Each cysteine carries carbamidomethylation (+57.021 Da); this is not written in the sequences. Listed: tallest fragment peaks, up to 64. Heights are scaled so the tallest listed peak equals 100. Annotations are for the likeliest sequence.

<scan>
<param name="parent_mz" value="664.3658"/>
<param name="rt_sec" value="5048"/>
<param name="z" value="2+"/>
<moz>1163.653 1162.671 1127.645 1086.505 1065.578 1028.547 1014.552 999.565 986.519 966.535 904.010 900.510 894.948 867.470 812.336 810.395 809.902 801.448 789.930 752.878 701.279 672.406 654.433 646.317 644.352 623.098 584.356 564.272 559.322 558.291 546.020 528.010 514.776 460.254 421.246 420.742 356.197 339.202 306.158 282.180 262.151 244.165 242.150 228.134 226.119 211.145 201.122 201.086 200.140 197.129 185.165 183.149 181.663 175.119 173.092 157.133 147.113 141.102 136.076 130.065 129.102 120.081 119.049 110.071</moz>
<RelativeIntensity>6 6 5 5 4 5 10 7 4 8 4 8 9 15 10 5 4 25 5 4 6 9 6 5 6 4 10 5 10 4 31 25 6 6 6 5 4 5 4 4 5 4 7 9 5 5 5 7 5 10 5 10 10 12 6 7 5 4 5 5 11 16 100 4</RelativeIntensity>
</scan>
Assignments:
y1 +R	175.119
y4 +AVD	460.254
y5 +V	559.322
y6 +I	672.406
y7 +E	801.448
y8 +V	900.510
y9 +N	1014.552
y10 +L	1127.645
b2 +AE	201.086
a2	173.092
Peptide call: AELNVEIVAVDR
Reliability: confident, 99%
Chemical formula: C57H98N16O20; Theoretical neutral mass: 1326.7143 Da; Error: +2.0 ppm; Intensity explained: 17%; Neutral mass: 1326.717 Da; Residues whose order the peaks leave open: A1-E2, A9-D11

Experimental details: Origin (species): Mycobacterium tuberculosis H37Rv. Protease: trypsin. For these measurements the instrument was Orbitrap Eclipse.